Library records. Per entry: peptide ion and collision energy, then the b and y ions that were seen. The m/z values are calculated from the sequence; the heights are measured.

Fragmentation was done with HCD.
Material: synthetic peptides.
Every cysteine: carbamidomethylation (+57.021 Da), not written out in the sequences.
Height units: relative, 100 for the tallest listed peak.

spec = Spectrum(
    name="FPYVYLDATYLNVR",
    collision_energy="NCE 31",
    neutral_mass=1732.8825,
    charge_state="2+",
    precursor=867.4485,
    mz=[175.1190, 245.1284, 274.1874, 388.2303, 408.1918, 501.3144, 507.2602, 664.3777, 670.3235, 765.4254, 783.4076, 793.9143, 836.4625, 898.4345, 951.4894, 1064.5735, 1227.6368, 1326.7052, 1489.7686, 1586.8213],
    intensity=[10, 50, 4, 7, 63, 8, 34, 12, 7, 18, 4, 6, 46, 3, 62, 53, 100, 35, 22, 2],
    annotation=["y(1)", "b(2)", "y(2)", "y(3)", "b(3)", "y(4)", "b(4)", "y(5)", "b(5)", "y(6)", "b(6)", "y(13)(2+)", "y(7)", "b(7)", "y(8)", "y(9)", "y(10)", "y(11)", "y(12)", "y(13)"]
)

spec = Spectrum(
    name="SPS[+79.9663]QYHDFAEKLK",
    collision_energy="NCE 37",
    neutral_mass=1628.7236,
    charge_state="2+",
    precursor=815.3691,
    mz=[147.1128, 185.0921, 260.1969, 388.2918, 494.2665, 517.3344, 575.7982, 588.3715, 639.8275, 735.4399, 850.4669, 987.5258, 1150.5891, 1278.6477],
    intensity=[94, 16, 100, 46, 16, 25, 8, 20, 12, 42, 46, 72, 50, 22],
    annotation=["y(1)", "b(2)", "y(2)", "y(3)", "y(8)(2+)", "y(4)", "y(9)(2+)", "y(5)", "y(10)(2+)", "y(6)", "y(7)", "y(8)", "y(9)", "y(10)"]
)

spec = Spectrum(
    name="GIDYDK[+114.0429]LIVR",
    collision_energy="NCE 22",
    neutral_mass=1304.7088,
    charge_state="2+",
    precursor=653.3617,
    mz=[171.1128, 175.1190, 274.1874, 286.1397, 387.2714, 500.3555, 510.7955, 564.2300, 568.3090, 624.8510, 742.4934, 857.5203, 919.4520, 1020.5837, 1032.5360, 1131.6045, 1135.6106],
    intensity=[19, 38, 32, 27, 19, 16, 30, 9, 100, 31, 19, 33, 16, 28, 19, 26, 47],
    annotation=["b(2)", "y(1)", "y(2)", "b(3)", "y(3)", "y(4)", "y(7)(2+)", "b(5)", "y(8)(2+)", "y(9)(2+)", "y(5)", "y(6)", "b(7)", "y(7)", "b(8)", "b(9)", "y(8)"]
)

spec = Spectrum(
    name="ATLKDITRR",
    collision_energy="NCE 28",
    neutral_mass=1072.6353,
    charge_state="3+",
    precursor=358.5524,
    mz=[173.0921, 175.1190, 273.1795, 330.6930, 394.7405, 432.2677, 451.2825, 501.8064, 529.2980, 545.3518, 660.3787],
    intensity=[8, 9, 32, 14, 63, 1, 100, 47, 3, 3, 3],
    annotation=["b(2)", "y(1)", "y(4)(2+)", "y(5)(2+)", "y(6)(2+)", "y(3)", "y(7)(2+)", "y(8)(2+)", "b(5)", "y(4)", "y(5)"]
)

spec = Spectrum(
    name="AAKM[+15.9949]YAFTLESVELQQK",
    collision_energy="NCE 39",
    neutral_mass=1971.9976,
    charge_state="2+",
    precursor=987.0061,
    mz=[143.0815, 147.1128, 271.1765, 275.1714, 403.2299, 418.2119, 516.3140, 581.2752, 645.3566, 652.3123, 744.4250, 799.3807, 831.4570, 900.4284, 960.4996, 1013.5125, 1073.5837, 1174.6313, 1321.6998],
    intensity=[21, 49, 81, 71, 31, 28, 100, 27, 65, 27, 29, 9, 43, 13, 29, 9, 19, 23, 17],
    annotation=["b(2)", "y(1)", "b(3)", "y(2)", "y(3)", "b(4)", "y(4)", "b(5)", "y(5)", "b(6)", "y(6)", "b(7)", "y(7)", "b(8)", "y(8)", "b(9)", "y(9)", "y(10)", "y(11)"]
)

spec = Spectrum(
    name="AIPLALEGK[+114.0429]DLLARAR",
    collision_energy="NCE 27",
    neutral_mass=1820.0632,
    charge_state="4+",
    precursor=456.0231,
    mz=[185.1284, 282.1812, 350.2348, 352.8806, 371.8878, 395.2653, 407.7483, 452.5966, 476.2757, 513.9704, 528.8173, 546.3213, 557.3280, 621.8493, 678.3913, 699.4624, 713.9099, 770.4519],
    intensity=[16, 9, 7, 4, 2, 4, 9, 2, 5, 4, 2, 100, 14, 17, 23, 1, 89, 29],
    annotation=["b(2)", "b(3)", "y(6)(2+)", "y(8)(3+)", "y(9)(3+)", "b(4)", "y(7)(2+)", "y(11)(3+)", "y(12)(3+)", "y(13)(3+)", "y(8)(2+)", "y(14)(3+)", "y(9)(2+)", "y(10)(2+)", "y(11)(2+)", "y(6)", "y(12)(2+)", "y(13)(2+)"]
)

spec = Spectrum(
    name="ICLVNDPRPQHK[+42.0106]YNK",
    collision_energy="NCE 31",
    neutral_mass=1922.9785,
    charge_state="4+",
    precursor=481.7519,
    mz=[147.1128, 261.1557, 274.1220, 366.1954, 387.2061, 403.8878, 424.2191, 442.2301, 478.7511, 486.2745, 533.2791, 556.8016, 594.3246, 597.3084, 605.3280, 719.8629, 731.3835, 769.3972, 825.9391, 956.4948],
    intensity=[4, 5, 25, 3, 9, 56, 6, 4, 3, 2, 2, 1, 7, 5, 100, 15, 2, 19, 3, 3],
    annotation=["y(1)", "y(2)", "b(2)", "y(5)(2+)", "b(3)", "y(9)(3+)", "y(3)", "y(10)(3+)", "y(7)(2+)", "b(4)", "b(9)(2+)", "y(8)(2+)", "y(4)", "b(10)(2+)", "y(9)(2+)", "y(11)(2+)", "y(5)", "y(12)(2+)", "y(13)(2+)", "y(7)"]
)